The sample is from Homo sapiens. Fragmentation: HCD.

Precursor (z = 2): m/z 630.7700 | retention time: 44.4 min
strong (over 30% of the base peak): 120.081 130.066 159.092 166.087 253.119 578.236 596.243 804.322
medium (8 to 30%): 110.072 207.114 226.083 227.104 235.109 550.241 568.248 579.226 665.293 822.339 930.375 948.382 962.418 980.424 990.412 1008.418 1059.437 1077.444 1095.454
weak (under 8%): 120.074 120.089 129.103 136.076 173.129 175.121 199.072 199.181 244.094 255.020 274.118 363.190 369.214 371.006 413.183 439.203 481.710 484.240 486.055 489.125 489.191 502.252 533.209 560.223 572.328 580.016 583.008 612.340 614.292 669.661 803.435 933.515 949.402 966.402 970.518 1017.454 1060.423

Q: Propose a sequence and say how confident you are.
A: ENNTHPEWSF
Conf.: 0.99
Not ruled out: none

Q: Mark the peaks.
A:
- y1, 166.087
- y2, 253.119
- immonium F, 120.081
- b5-H2O, 578.236
- immonium W, 159.092
- b5, 596.243
- b7-H2O, 804.322
- b9-H2O, 1077.444
- b8, 1008.418
- b7, 822.339
- b8-H2O, 990.412
- int(HPEW), 550.241
- b9, 1095.454
- a8, 980.424
- b5-NH3, 579.226
- y4, 568.248
- immonium H, 110.072
- y2-H2O, 235.109
- y5, 665.293
- int(PE), 227.104
- b2-H2O, 226.083
- int(PEW), 413.183
- y8, 1017.454
- y3, 439.203
- int(WS), 274.118
- b2, 244.094

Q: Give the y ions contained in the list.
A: y1, y2, y3, y4, y5 and y8.

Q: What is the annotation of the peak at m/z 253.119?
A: mz=253.119; ion=y2; description=the last 2 residues (SF), charge 1+

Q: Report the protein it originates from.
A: Serine/threonine-protein kinase 26 (STK26, Q9P289), residues 317 to 326.

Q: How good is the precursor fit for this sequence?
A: The m/z should be 630.7676 in theory, so the error is +3.8 ppm.